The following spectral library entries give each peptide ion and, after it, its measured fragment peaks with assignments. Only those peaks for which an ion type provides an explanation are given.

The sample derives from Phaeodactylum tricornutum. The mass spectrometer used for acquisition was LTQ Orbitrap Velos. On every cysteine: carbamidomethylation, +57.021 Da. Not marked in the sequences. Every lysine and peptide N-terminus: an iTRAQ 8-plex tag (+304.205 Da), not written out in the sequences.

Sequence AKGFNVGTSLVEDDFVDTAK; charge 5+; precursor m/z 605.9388
189.087	7	int TS
201.123	10	int SL
215.102	8	int VD
217.082	10	int DT
229.119	8	int VE
305.215	8	whole tag
342.092	9	int EDD-H2O
360.103	10	int EDD
378.130	7	int DDF
404.778	9	b2++
405.275	8	b2++ isotope
433.287	9	b3++
451.315	100	y1
459.174	15	int VEDD
506.820	19	b4++
522.352	56	y2
563.843	67	b5++
613.379	41	b6++
623.399	21	y3
641.888	26	b7++
683.405	13	b8-H2O++
692.411	19	b8++
720.416	36	y4-H2O
726.921	57	b9-H2O++
735.928	35	b9++
738.428	64	y4
783.465	52	b10-H2O++
792.469	25	b10++
832.994	11	b11-H2O++
837.497	13	y5
842.007	13	b11++
906.528	11	b12++
1012.550	33	b14-H2O++
1021.549	14	b14++
1022.053	31	b14++ isotope
1927.094	10	b13
Estimated confidence: near certain

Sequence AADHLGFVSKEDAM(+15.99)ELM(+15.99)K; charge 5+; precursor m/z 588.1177
102.055	12	immonium E
110.071	38	immonium H
267.680	17	y2-CH4SO++
277.085	15	int M(+15.99)E
299.680	15	y2++
324.222	9	y3-CH4SO++
350.188	86	b4++
356.219	10	y3++
406.731	25	b5++
435.241	51	b6++
451.315	79	y1
508.775	65	b7++
534.352	59	y2-CH4SO
545.652	14	b10+++
558.309	46	b8++
562.311	56	b3
592.823	11	b9-H2O++
598.350	100	y2
601.824	11	b9++
627.008	90	b12+++
647.438	7	y3-CH4SO
650.688	84	b13+++
699.370	26	b4
711.432	14	y3
742.714	38	b15+++
764.408	14	int SKED
Estimated confidence: near certain

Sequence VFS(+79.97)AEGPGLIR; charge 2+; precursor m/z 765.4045
175.118	8	y1
288.202	1	y2
305.213	3	whole tag
376.286	3	a1
404.279	19	b1
523.350	2	a2
551.348	4	b2
555.360	2	y5
595.354	1	y6-NH3
612.382	12	y6
620.368	5	b3-H3PO4
691.407	2	b4-H3PO4
716.414	100	precursor-H3PO4++
741.425	2	y7
812.461	6	y8
820.447	5	b5-H3PO4
877.470	2	b6-H3PO4
881.483	7	y9-H3PO4
1028.550	32	y10-H3PO4
1031.542	2	b8-H3PO4
1144.625	3	b9-H3PO4
Estimated confidence: near certain

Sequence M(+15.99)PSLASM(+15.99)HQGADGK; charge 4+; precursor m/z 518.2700
110.071	8	immonium H
305.216	24	whole tag
451.314	24	y1
452.244	100	b1
508.336	25	y2
508.775	15	y7++
540.276	23	y13+++
593.810	10	y9-CH4SO++
618.318	16	b3-H2O
623.362	10	y3
625.807	30	y9++
629.327	15	y10-CH4SO++
636.327	9	b3
652.324	14	y10-H2O++
661.326	59	y10++
685.870	19	y11-CH4SO++
717.868	45	y11++
729.385	12	y12-CH4SO++
751.423	47	y5
761.385	24	y12++
777.914	35	y13-CH4SO++
800.903	11	y13-H2O++
809.911	66	y13++
879.479	13	y6
1016.535	10	y7
Estimated confidence: near certain

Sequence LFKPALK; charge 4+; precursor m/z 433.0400
141.102	16	int PA-CO
169.097	19	int PA
282.181	3	int PAL
282.703	2	y2++
305.215	10	whole tag
366.748	29	y4++
390.300	2	a1
418.293	35	b1
451.315	34	y1
499.333	100	b3++
537.367	3	a2
564.399	31	y2
565.363	12	b2
580.372	2	int FK
582.901	3	y5++
583.375	11	b5++
635.436	20	y3
732.489	22	y4
Estimated confidence: near certain

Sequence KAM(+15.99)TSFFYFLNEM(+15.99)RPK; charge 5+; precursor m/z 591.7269
136.076	82	immonium Y
283.144	15	int FY-CO
311.139	10	int FY
369.259	14	b1++
404.774	17	b2++
426.256	8	y4++
451.315	6	y1
458.778	6	y5-CH4SO++
478.293	18	b3++
490.779	8	y5++
515.799	48	y6-CH4SO++
519.812	5	b4-H2O++
528.817	10	b4++
539.282	4	y6-NH3++
547.799	75	y6++
548.368	14	y2
563.328	29	b5-H2O++
572.338	61	b5++
604.341	61	y7++
636.864	24	b6-H2O++
645.871	100	b6++
677.875	71	y8++
719.402	98	b7++
727.408	19	y9-CH4SO++
750.898	6	y9-NH3++
759.407	28	y9++
800.935	45	b8++
832.942	15	y10++
874.470	16	b9++
Estimated confidence: near certain